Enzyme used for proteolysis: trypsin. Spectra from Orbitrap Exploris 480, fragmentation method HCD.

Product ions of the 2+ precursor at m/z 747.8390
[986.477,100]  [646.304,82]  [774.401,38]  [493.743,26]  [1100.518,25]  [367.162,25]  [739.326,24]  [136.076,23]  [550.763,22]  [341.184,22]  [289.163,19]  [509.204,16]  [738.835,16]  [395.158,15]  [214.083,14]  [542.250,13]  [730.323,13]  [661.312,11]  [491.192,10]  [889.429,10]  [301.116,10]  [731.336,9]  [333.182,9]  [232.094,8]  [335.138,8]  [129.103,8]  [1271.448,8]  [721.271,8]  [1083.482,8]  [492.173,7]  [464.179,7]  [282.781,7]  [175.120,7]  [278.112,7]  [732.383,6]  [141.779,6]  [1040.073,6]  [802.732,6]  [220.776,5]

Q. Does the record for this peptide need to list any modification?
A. No.

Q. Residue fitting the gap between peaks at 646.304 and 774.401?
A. The peaks are 128.097 apart, matching lysine (K) with residue mass 128.095.

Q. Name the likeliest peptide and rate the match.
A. SSGYNPDKPMENR
Certainty: 0.99

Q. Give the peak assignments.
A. y8 = 986.477, y5 = 646.304, y6 = 774.401, y8^2+ = 493.743, y9 = 1100.518, a4 = 367.162, precursor-17^2+ = 739.326, Y immonium = 136.076, y9^2+ = 550.763, internal PDK = 341.184, y2 = 289.163, b5 = 509.204, precursor-18^2+ = 738.835, b4 = 395.158, b3-18 = 214.083, y9-17^2+ = 542.250, b5-18 = 491.192, y7 = 889.429, b3 = 232.094, internal GYN = 335.138, y9-17 = 1083.482, b5-17 = 492.173, y1 = 175.120

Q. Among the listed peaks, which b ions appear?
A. b3, b4 and b5.

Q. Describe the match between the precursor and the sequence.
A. The theoretical value, m/z 747.8357, yields a relative error of +4.4 ppm.